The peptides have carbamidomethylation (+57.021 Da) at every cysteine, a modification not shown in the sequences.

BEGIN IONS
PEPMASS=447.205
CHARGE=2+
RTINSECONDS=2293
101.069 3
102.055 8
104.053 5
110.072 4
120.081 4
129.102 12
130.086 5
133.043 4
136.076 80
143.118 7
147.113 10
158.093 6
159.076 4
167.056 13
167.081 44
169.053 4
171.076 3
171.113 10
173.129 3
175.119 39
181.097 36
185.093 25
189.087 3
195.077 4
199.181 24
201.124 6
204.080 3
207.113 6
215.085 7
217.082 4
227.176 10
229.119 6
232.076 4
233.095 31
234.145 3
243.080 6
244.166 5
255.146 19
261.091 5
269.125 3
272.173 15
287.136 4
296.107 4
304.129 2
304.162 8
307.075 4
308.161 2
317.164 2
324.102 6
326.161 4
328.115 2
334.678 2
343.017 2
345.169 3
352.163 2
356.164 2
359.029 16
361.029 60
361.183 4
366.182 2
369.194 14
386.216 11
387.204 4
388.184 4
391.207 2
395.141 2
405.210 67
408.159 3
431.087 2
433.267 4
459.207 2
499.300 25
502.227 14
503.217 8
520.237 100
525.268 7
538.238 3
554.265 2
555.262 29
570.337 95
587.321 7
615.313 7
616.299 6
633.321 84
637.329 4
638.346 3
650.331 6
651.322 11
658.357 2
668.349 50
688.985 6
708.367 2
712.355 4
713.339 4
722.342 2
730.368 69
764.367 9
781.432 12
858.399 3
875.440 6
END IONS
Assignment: EMLDTER
P(correct): 99%
Chemical formula: C35H60N10O15S
Monoisotopic mass: 892.3960 Da
Share of listed intensity explained: 31%
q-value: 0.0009
Protein: Uncharacterized protein (g.15525, A0A1B6F860)
Neutral mass: 892.395 Da
Residues the ladder does not order: none
Fragment matches:
y1+ 175.119
y2+ 304.162
y3+ 405.210
y4+ 520.237
y5+ 633.321
y5++ 317.164
y6+ 764.367
b2+ 261.091
y1-NH3+ 158.093
y2-NH3+ 287.136
y3-NH3+ 388.184
y4-H2O+ 502.227
y5-H2O+ 615.313
y5-NH3+ 616.299
y5-H2O++ 308.161
b2-H2O+ 243.080
b3-H2O+ 356.164
a1+ 102.055
a2+ 233.095
LDTE internal 459.207
immonium M 104.053
Likely interfering peptide: YCALNPR/2 at m/z 447.22, with y2+ 272.173, b2+ 324.102, y3+ 386.216, b3+ 395.141, y4+ 499.300, y5+ 570.337, y6+ 730.368

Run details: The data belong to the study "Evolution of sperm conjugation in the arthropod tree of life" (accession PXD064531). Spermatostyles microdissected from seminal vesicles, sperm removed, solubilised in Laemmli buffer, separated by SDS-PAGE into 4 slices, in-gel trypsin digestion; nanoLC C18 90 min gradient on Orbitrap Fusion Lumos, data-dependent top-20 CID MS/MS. Enzyme used for proteolysis: trypsin. Instrument of acquisition: Orbitrap Fusion Lumos.